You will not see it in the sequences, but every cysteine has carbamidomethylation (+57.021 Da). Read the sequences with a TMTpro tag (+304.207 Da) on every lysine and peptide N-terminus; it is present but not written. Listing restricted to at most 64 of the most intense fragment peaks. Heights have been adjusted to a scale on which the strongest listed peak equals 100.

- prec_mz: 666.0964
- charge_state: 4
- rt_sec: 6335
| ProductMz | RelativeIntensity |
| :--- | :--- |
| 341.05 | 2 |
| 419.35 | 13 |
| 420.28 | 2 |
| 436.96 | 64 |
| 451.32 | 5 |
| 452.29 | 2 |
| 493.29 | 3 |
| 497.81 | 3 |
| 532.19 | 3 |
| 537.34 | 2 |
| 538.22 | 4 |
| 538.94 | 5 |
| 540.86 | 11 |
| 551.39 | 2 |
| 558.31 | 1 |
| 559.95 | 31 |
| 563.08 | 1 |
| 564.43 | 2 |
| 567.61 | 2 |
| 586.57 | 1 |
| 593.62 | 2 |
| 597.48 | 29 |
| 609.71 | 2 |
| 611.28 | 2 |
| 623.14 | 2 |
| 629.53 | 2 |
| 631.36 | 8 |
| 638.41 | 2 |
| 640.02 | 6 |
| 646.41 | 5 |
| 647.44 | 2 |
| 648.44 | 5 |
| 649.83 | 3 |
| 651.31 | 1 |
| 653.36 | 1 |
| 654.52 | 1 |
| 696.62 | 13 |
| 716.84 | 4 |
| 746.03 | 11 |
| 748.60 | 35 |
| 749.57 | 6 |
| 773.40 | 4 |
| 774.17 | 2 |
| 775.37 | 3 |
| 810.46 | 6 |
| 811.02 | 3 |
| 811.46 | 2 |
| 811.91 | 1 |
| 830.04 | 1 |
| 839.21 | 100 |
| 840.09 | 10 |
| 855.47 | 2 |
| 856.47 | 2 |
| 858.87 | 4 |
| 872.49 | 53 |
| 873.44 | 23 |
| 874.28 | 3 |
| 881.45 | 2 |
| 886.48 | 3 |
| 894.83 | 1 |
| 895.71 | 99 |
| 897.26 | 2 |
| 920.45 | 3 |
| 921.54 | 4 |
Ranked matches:
1. FEAHPNDLYVEGLPENIPFR (prob. 0.99)
Backbone bonds with an ion: 9 of 19 | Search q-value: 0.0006 | Organism: Mus musculus | Neutral mass: 2660.356 Da
What each peak is: 419.35: y3 | 420.28: y3 M+1 | 436.96: y7²⁺ | 646.41: y5 | 647.44: y5 M+1 | 696.62: b9²⁺ | 746.03: b10²⁺ | 775.37: y6 | 810.46: b11²⁺ | 839.21: b12²⁺ | 872.49: y7 | 873.44: y7 M+1 | 886.48: b5 | 895.71: b13²⁺

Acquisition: Species: Mus musculus. The protease here was trypsin. Acquired on Orbitrap Eclipse with CID. Fragment masses are of low resolution, good to about 0.5 m/z.